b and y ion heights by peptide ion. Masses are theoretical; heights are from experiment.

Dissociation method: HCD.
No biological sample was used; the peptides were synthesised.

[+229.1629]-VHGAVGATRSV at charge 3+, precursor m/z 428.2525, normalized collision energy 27
233.652 23 b2++
262.163 73 b3++
297.682 92 b4++
329.239 7 b1+
345.201 5 y7++
347.216 19 b5++
361.219 1 y3+
375.727 10 b6++
411.245 2 b7++
462.267 10 y4+
466.298 10 b2+
477.759 1 y10++
523.319 8 b3+
533.304 12 y5+
590.326 100 y6+
594.356 31 b4+
689.394 29 y7+
693.424 1 b5+
760.431 5 y8+
817.453 5 y9+

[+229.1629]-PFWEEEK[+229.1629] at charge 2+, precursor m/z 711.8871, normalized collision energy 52
327.223 18 b1+
376.276 73 y1+
474.291 100 b2+
505.318 28 y2+
634.361 17 y3+
660.371 20 b3+
763.404 9 y4+
789.413 19 b4+
918.456 6 b5+

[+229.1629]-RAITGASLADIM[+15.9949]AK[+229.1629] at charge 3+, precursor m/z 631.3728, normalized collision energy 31
297.678 6 y3++
354.220 5 y4++
376.276 15 y1+
400.253 2 b6++
443.769 13 b7++
447.252 1 y6++
447.313 30 y2+
500.311 21 b8++
535.830 23 b9++
593.343 100 b10++
594.348 34 y3+
649.885 18 b11++
707.432 6 y4+
723.403 6 b12++
758.921 1 b13++
799.499 1 b6+
822.459 5 y5+
886.531 4 b7+
893.496 3 y6+
999.615 2 b8+
1070.652 2 b9+
1185.679 4 b10+

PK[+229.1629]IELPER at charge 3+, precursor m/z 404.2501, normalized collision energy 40
175.119 100 y1+
201.111 6 y3++
228.163 4 b2++
284.705 3 b3++
304.162 13 y2+
322.174 2 y5++
349.226 2 b4++
401.214 71 y3+
455.318 72 b2+
514.298 57 y4+
557.345 8 y7++
568.402 6 b3+
643.341 32 y5+
697.445 5 b4+
756.425 11 y6+

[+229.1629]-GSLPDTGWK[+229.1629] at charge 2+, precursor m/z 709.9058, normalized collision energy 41
287.192 41 b1+
374.224 100 b2+
376.276 46 y1+
487.308 53 b3+
562.355 16 y2+
584.361 2 b4+
619.377 18 y3+
699.387 42 b5+
720.424 42 y4+
800.435 8 b6+
835.451 6 y5+
857.457 10 b7+
932.504 42 y6+
1043.536 4 b8+
1045.588 3 y7+
1132.620 2 y8+

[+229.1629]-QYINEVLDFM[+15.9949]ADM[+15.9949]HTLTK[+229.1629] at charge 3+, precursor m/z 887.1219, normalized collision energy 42
120.081 36 immonium F
358.229 62 b1+
376.276 68 y1+
414.761 8 y5++
477.323 78 y2+
521.292 64 b2+
590.407 74 y3+
634.376 49 b3+
691.455 79 y4+
748.419 45 b4+
828.514 20 y5+
877.462 100 b5+
976.530 42 b6+
1089.614 13 b7+
1204.641 33 b8+

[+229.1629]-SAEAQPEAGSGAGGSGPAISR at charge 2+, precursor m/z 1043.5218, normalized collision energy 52
175.119 37 y1+
262.151 11 y2+
317.202 100 b1+
375.235 4 y3+
388.239 63 b2+
446.272 1 y4+
517.282 93 b3+
543.325 5 y5+
588.319 24 b4+
600.346 4 y6+
687.378 2 y7+
716.378 16 b5+
801.421 2 y9+
872.458 1 y10+
929.480 1 y11+
942.473 2 b7+
1144.571 1 y14+

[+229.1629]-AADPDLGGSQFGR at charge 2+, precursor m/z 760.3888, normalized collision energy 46
175.119 35 y1+
232.140 11 y2+
301.207 59 b1+
372.244 30 b2+
379.209 10 y3+
487.271 100 b3+
507.267 4 y4+
517.257 1 y10++
584.324 2 b4+
594.299 3 y5+
651.321 3 y6+
699.351 36 b5+
708.342 6 y7+
812.435 3 b6+
821.426 40 y8+
869.457 2 b7+
926.478 2 b8+
936.453 2 y9+
1033.506 24 y10+

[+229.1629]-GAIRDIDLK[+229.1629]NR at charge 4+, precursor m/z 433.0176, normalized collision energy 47
175.119 50 y1+
287.192 54 b1+
289.162 12 y2+
314.211 9 b4++
358.229 100 b2+
371.724 42 b5++
380.256 18 y4++
428.266 9 b6++
437.769 6 y5++
471.313 30 b3+
485.780 44 b7++
494.311 8 y6++
551.825 4 y7++
742.441 6 b5+
970.552 5 b7+

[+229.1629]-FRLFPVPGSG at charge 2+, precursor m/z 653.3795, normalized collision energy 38
163.071 9 y2+
220.093 7 y3+
317.146 100 y4+
377.239 3 b1+
445.776 71 b5++
495.310 44 b6++
533.340 7 b2+
543.837 13 b7++
572.347 15 b8++
615.863 7 b9++
646.424 4 b3+
793.492 13 b4+
890.545 8 b5+
929.520 2 y9+
989.613 40 b6+
1143.688 2 b8+

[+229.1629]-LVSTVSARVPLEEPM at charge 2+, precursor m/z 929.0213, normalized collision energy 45
150.058 10 y1+
247.111 57 y2+
343.254 100 b1+
442.323 38 b2+
522.324 8 b8++
529.355 28 b3+
630.402 35 b4+
715.333 2 y6+
729.471 24 b5+
816.503 17 b6+
887.540 10 b7+
1128.572 2 y10+
1415.720 2 y13+

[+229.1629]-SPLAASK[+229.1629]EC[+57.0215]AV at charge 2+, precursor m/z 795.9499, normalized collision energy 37
317.202 100 b1+
527.339 19 b3+
557.355 10 b7++
598.376 27 b4+
621.877 19 b8++
637.852 7 y10++
669.413 15 b5+
701.892 27 b9++
737.410 25 b10++
756.445 6 b6+
835.455 17 y5+
922.487 28 y6+
993.524 31 y7+
1064.561 27 y8+
1177.645 9 y9+
1274.698 58 y10+

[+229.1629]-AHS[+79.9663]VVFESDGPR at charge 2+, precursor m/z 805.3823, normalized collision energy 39
175.119 25 y1+
272.172 4 y2+
301.207 44 b1+
329.193 100 y3+
438.266 10 b2+
531.252 10 y5+
807.363 9 y7+
906.432 5 y8+
1005.500 4 y9+
1166.544 2 b8+